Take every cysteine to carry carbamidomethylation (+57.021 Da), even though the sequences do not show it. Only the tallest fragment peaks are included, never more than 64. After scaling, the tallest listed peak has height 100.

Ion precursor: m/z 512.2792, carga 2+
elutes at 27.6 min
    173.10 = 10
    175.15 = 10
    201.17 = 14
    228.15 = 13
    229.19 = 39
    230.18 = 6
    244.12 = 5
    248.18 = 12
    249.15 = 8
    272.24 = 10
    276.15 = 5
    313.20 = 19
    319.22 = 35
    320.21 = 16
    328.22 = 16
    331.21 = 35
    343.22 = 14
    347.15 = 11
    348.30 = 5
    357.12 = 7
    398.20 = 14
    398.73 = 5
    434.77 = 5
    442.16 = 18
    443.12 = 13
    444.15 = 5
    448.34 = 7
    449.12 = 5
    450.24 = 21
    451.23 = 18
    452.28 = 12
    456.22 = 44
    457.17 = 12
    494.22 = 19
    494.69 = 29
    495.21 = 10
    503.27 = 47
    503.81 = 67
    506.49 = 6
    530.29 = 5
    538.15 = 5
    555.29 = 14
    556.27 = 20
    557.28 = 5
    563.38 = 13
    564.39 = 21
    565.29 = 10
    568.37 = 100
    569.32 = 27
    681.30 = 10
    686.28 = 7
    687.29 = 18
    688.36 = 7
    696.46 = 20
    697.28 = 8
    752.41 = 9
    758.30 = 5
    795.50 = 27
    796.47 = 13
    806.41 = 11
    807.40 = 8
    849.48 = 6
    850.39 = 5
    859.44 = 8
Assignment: VEVQPGAAPR 99%
Mods: none
Calculated monoisotopic mass: 1022.5509 Da
Precursor mass error: -6.9 ppm
Bonds covered: 6 of 9
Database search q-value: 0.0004
From protein: Uncharacterized protein (AB1Y20_009519, A0AB34K4G8)
Species: Prymnesium parvum
Precursor neutral mass: 1022.544 Da
Interpreted peaks:
ion	m/z
y1	175.15
a2	201.17
b2	229.19
y2	272.24
b3	328.22
y3	343.22
b4	456.22
b4+i	457.17
parent-H2O(2+)	503.27
y6	568.37
y6+i	569.32
b7	681.30
y7	696.46
y7+i	697.28
b8	752.41
y8	795.50
y8+i	796.47
b9	849.48

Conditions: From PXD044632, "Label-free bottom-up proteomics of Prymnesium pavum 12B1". Biological source: Prymnesium parvum. The sample: strain: 12B1; material: lyophilized cell pellet; extract: tryptic peptides (urea/SDS lysate). The proteins underwent trypsin digestion. MS/MS on Orbitrap Fusion, fragmentation by CID. Expect fragment mass errors of up to 0.5 m/z.